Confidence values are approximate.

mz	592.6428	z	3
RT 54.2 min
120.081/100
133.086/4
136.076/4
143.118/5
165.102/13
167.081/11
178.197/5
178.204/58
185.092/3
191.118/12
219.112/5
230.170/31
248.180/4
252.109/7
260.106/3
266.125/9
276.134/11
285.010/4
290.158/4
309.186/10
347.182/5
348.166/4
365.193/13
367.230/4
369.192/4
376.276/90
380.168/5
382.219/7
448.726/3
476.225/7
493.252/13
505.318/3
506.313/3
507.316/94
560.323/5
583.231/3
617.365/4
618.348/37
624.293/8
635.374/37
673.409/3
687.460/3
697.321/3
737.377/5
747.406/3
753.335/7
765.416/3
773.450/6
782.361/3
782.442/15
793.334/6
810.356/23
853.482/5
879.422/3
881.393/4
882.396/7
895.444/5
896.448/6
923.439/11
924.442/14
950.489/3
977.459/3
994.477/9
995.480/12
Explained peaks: 376.276 y1+ | 507.316 y2+ | 635.374 y3+ | 782.442 y4+ | 853.482 y5+ | 365.193 b3+ | 493.252 b4+ | 624.293 b5+ | 753.335 b6+ | 810.356 b7+ | 923.439 b8+ | 994.477 b9+ | 617.365 y3-H2O+ | 618.348 y3-NH3+ | 765.416 y4-NH3+ | 347.182 b3-H2O+ | 348.166 b3-NH3+ | 476.225 b4-NH3+ | 793.334 b7-NH3+ | 977.459 b9-NH3+ | 782.361 a7+ | 895.444 a8+ | 191.118 int AF-CO | 219.112 int AF | 252.109 int NH | 260.106 int QM | 266.125 int HQ | 276.134 int FQ | 380.168 int NHQ | 120.081 imm(F) | 230.170 intact tag | 896.448 a8+ isotope
Top hit: LNHQMEGLAFQMK(tmt), probability 99%
Modifications: a TMT 6/10/11-plex tag on K13
Theoretical neutral mass: 1774.9061 Da
Bonds covered: 10 of 12
Source protein: Apolipoprotein A-IV (Apoa4, P06728)
Species: Mus musculus
Neutral mass: 1774.907 Da
Order not fixed by the main ion series: L1-H3

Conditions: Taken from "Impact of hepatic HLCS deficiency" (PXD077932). The sample is from Mus musculus. Sample details: run type: fraction series; material: liver; genotype: Hlcs floxed; time: 24 h fasted; tmt mix: eGFP-injected control and iCre-injected Hlcs liver knockout; fraction: 3. enzyme=trypsin. Tandem mass spectra were obtained on Orbitrap Fusion Lumos by means of HCD fragmentation.